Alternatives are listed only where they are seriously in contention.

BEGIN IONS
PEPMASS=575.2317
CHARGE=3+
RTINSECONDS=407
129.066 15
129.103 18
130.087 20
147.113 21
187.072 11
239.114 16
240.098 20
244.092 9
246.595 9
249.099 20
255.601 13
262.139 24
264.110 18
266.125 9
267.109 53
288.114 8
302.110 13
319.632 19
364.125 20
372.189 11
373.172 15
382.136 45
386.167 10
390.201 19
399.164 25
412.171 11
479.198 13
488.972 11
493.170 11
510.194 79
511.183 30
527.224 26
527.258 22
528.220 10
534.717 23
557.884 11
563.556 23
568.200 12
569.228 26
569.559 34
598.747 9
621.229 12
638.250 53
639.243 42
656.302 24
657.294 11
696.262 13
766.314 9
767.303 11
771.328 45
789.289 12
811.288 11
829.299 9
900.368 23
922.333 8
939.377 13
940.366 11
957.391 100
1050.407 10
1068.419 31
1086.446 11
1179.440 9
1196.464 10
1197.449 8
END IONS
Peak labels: {"957.39": "y(8)", "510.19": "b(4)", "267.11": "b(2)", "638.25": "b(5)", "771.33": "y(6)", "382.14": "b(3)", "569.56": "parent-NH3+++", "1068.42": "y(9)-H2O", "569.23": "parent-H2O+++", "656.30": "y(5)", "262.14": "y(2)", "900.37": "y(7)", "534.72": "y(9)-H2O++", "527.26": "y(4)", "147.11": "y(1)", "364.13": "b(3)-H2O", "249.10": "b(2)-H2O", "130.09": "y(1)-NH3", "319.63": "b(5)++", "390.20": "y(3)", "129.10": "y(1)-H2O", "239.11": "a(2)", "373.17": "y(3)-NH3", "939.38": "y(8)-H2O", "255.60": "b(4)++", "479.20": "y(8)++", "789.29": "b(13)++", "621.23": "b(5)-NH3", "1086.45": "y(9)", "187.07": "int(Q(deam)G)", "372.19": "y(3)-H2O", "767.30": "b(6)", "493.17": "b(4)-NH3", "940.37": "y(8)-NH3", "386.17": "y(6)++", "598.75": "y(10)-H2O++", "266.13": "int(HQ)", "246.60": "b(4)-H2O++", "244.09": "int(DQ)"}
Best match: HEDQQQ(deam)GEDEHQDK
Certainty: 80%
Other candidates: HEDQQ(deam)QGEDEHQDK (confidence 10%); HEDQ(deam)QQGEDEHQDK (confidence 5%)
Observed mass: 1722.673 Da

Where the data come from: Organism of origin: Homo sapiens. Conditions of this sample: material: breast milk. Digestion was done with trypsin. How were the ions fragmented? By HCD.